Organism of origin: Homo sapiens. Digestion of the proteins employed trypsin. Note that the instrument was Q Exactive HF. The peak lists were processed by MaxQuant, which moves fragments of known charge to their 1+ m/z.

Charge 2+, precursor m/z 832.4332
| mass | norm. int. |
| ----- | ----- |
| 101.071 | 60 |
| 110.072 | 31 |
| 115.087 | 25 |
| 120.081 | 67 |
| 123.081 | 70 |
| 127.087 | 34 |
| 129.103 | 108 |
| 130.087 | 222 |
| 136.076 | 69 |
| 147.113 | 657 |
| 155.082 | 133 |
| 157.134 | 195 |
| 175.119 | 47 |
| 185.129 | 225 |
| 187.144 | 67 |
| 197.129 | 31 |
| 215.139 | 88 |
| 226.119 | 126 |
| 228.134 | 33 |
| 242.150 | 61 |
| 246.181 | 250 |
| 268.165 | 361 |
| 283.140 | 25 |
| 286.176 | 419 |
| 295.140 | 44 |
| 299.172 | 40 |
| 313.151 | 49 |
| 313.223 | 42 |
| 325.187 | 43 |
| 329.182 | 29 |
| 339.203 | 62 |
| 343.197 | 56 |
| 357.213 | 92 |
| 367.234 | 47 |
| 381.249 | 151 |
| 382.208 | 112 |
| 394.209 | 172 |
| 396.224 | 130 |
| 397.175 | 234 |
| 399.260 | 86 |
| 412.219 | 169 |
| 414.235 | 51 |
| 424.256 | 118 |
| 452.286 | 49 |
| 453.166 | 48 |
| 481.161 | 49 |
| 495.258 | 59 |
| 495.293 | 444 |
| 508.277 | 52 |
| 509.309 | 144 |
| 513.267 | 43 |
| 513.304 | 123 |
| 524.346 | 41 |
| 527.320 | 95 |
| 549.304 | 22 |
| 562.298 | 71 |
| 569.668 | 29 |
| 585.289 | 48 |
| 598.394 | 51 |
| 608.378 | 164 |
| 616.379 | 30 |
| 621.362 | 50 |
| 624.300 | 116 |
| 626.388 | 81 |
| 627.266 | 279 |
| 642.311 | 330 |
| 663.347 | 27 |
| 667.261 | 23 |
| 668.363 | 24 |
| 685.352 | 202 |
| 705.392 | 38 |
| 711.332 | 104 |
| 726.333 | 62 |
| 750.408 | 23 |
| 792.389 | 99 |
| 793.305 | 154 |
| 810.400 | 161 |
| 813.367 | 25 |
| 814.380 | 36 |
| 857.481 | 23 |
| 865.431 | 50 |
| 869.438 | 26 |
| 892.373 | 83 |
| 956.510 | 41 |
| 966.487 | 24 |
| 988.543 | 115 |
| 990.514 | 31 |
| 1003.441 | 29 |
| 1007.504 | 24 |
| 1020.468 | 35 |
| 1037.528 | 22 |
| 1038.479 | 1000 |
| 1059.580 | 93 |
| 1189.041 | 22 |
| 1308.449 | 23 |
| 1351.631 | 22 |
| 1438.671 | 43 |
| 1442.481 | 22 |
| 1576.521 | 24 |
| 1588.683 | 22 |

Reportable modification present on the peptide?
Yes. Modification(s): trioxidation on C14.

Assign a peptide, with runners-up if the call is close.
AITIAGVPQSVTEC(+47.98)VK
Assignment confidence: 0.90
Competing matches: none in contention

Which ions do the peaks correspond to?
m/z 147.113: y1
m/z 246.181: y2
m/z 397.175: y3
m/z 627.266: y5
m/z 726.333: y6
m/z 813.367: y7
m/z 1038.479: y9
m/z 185.129: b2
m/z 286.176: b3
m/z 399.260: b4
m/z 527.320: b6
m/z 626.388: b7
m/z 129.103: y1-H2O
m/z 130.087: y1-NH3
m/z 1020.468: y9-H2O
m/z 624.300: y12-H2O²⁺
m/z 268.165: b3-H2O
m/z 381.249: b4-H2O
m/z 452.286: b5-H2O
m/z 509.309: b6-H2O
m/z 608.378: b7-H2O
m/z 157.134: a2
m/z 598.394: a7
m/z 187.144: internal IT-CO
m/z 197.129: internal VP
m/z 215.139: internal IT
m/z 226.119: internal PQ
m/z 228.134: internal AGV
m/z 242.150: internal IAG
m/z 295.140: internal PQS-H2O
m/z 313.151: internal PQS
m/z 325.187: internal VPQ
m/z 343.197: internal TIAG
m/z 382.208: internal GVPQ
m/z 412.219: internal VPQS
m/z 481.161: internal VTEC(+47.98)
m/z 513.267: internal PQSVT
m/z 642.311: internal PQSVTE
m/z 101.071: immonium Q

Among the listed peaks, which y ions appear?
y1, y2, y3, y5, y6, y7 and y9.

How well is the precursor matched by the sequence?
Expected m/z 832.4322; deviation +1.2 ppm.

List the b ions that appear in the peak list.
b2, b3, b4, b6 and b7.